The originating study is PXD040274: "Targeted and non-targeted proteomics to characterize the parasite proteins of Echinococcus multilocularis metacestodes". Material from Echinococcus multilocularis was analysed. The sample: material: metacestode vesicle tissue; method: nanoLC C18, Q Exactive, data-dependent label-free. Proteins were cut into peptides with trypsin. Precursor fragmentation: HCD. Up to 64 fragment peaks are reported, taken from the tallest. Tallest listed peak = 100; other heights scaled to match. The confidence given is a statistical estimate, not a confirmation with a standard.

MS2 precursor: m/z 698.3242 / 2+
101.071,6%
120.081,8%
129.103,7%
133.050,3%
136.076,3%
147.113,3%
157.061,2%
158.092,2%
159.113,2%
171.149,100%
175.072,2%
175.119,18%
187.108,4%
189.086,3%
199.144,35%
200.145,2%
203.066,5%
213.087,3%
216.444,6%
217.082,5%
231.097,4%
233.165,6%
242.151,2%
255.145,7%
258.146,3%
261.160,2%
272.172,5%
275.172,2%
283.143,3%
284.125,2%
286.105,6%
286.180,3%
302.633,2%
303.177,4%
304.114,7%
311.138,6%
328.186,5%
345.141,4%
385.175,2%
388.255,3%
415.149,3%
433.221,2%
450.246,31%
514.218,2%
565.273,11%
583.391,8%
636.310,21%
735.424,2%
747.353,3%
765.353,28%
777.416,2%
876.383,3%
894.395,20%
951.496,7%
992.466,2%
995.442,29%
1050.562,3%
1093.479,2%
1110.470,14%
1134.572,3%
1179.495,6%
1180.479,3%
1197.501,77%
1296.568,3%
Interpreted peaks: 101.071 [imm(Q)]; 120.081 [imm(F)]; 158.092 [y1-NH3]; 159.113 [int. VS-CO]; 171.149 [a2]; 175.072 [int. SD-CO]; 175.119 [y1]; 187.108 [int. VS]; 189.086 [int. DT-CO]; 199.144 [b2]; 203.066 [int. SD]; 213.087 [int. TE-H2O]; 217.082 [int. DT]; 231.097 [int. TE]; 286.105 [int. SDT-H2O]; 286.180 [b3]; 303.177 [y2]; 304.114 [int. SDT]; 433.221 [y3-NH3]; 450.246 [y3]; 565.273 [y4]; 636.310 [y5]; 765.353 [y6]; 876.383 [y7-H2O]; 894.395 [y7]; 995.442 [y8]; 1110.470 [y9]; 1179.495 [y10-H2O]; 1180.479 [y10-NH3]; 1197.501 [y10]; 1296.568 [y11]
Likeliest peptide: VVSDTEEADFQR
Match probability: 99%
Next best: none
Mods: none
Formula: C58H90N16O24
Theoretical neutral mass: 1394.6314 Da
Intensity explained: 79%
Bond coverage: 11 of 11
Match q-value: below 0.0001
Protein's organism: Echinococcus multilocularis
Precursor neutral mass: 1394.634 Da